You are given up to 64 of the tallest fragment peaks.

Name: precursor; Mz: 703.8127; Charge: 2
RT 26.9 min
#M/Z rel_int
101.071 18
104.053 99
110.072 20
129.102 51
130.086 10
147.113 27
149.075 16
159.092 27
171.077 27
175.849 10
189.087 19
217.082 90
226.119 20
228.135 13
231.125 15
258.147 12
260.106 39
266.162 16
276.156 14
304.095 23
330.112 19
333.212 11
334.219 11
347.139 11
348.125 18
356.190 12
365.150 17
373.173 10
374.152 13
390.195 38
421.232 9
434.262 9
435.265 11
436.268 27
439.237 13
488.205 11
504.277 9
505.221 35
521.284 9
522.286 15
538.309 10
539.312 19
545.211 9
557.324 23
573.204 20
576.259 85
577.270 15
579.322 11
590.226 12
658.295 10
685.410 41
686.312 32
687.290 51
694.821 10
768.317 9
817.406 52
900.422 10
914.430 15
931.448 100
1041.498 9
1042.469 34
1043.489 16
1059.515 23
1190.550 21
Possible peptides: unidentified

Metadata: organism=Maribacter sp. MAR_2009_72. Sample details: strain: MAR_2009_72 (DSM 29384); material: cells; medium: HaHa_100V with 0.3 g/L casamino acids; treatment: galactose; dose: 2 g/L; time: harvest at OD600 0.25. The protein sample was treated with trypsin for digestion. How were the spectra acquired? On Q Exactive HF, using HCD.